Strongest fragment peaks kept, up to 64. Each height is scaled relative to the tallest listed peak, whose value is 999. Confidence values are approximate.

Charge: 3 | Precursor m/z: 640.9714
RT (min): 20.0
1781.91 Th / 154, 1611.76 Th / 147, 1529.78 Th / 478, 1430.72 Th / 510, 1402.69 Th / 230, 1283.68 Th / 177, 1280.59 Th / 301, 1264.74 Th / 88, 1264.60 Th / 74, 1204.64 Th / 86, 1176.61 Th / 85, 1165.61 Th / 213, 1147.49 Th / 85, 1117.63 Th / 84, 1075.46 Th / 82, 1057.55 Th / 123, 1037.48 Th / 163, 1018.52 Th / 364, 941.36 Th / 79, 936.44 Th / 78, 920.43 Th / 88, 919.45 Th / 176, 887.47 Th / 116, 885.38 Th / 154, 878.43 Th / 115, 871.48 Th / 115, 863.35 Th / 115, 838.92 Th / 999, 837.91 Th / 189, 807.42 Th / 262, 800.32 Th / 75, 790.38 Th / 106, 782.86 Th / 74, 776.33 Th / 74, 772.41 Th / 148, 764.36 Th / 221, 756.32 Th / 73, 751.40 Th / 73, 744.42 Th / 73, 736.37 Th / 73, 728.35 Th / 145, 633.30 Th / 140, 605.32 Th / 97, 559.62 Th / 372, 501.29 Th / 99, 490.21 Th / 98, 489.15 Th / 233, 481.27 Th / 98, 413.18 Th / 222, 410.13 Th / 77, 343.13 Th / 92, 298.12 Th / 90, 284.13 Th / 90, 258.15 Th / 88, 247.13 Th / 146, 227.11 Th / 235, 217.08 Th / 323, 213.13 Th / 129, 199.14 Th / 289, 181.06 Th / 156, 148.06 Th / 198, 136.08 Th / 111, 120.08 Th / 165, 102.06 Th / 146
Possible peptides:
#1 DEPEWVKTEREQFVE | 0.99
Modified residues: none
Molecular formula: C85H125N21O30
Calculated mass: 1919.8901 Da
Bonds covered: 9 of 14
Protein match: Calumenin (CALU, O43852)
Organism: Homo sapiens
Measured neutral mass: 1919.892 Da
Matched peaks: 102.06 is imm E | 120.08 is imm F | 148.06 is y1 | 217.08 is a2 | 247.13 is y2 | 413.18 is internal-PEW | 559.62 is y13^3 | 633.30 is y5-H2O | 756.32 is b6 | 764.36 is b12^2 | 790.38 is y12^2 | 807.42 is y6 | 837.91 is b13^2 | 838.92 is y13^2 | 878.43 is b14-H2O^2 | 919.45 is y7-NH3 | 920.43 is y7-NH3 13C | 936.44 is y7 | 1037.48 is y8 | 1165.61 is y9

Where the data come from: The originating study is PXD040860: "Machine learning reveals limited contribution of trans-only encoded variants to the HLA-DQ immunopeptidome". The sample originates from Homo sapiens. Recorded for this sample: run type: fraction series; strain: IHW09093; material: HLA-homozygous B lymphoblastoid cells; medium: RPMI with 15% fetal bovine serum and sodium pyruvate; extract: HLA-DQ-bound peptides (SPVL3 antibody affinity eluate); fraction: RP-HPLC fraction 21. The peptides under study were measured in the absence of a protease digestion step. The mass spectrometer used for acquisition was TripleTOF 5600.